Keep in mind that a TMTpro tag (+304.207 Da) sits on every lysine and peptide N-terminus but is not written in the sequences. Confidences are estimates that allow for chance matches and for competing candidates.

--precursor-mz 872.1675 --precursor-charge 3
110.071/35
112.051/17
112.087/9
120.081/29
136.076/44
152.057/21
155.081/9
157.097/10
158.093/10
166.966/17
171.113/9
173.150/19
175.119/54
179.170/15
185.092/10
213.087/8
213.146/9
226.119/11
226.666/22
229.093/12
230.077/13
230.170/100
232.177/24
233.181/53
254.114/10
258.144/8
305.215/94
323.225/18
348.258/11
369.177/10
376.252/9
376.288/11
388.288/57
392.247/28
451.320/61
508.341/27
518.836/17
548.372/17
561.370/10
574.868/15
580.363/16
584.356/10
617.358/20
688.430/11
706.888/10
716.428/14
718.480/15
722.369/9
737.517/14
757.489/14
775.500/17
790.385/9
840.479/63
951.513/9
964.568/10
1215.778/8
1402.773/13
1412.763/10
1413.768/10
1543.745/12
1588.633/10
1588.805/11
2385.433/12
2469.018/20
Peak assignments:
ion	m/z
y1 +K	451.320
y2 +G	508.341
y4 +PL	718.480
y5 +G	775.500
b1 +S	392.247
b3 +PQ	617.358
b4 +V	716.428
b5^2 +K	574.868
y12-CH4SO	1402.773
a4	688.430
tag ion	305.215
Top candidate: SPQVKPASTMGM[Oxidation]GPLGK, 55%; alternatively SPQVKPASTM[Oxidation]GMGPLGK, 45%
Protein: Treacle protein (TCOF1, Q13428)
Organism: Homo sapiens

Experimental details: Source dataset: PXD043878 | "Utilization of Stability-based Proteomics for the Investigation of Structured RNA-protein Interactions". Organism of origin: Homo sapiens. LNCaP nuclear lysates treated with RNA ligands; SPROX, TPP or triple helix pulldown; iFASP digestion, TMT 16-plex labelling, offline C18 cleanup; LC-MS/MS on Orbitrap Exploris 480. Conditions of this sample: strain: LNCaP; material: nuclear lysate. The sample was digested using trypsin. Mass spectrometer Orbitrap Exploris 480, fragmentation HCD.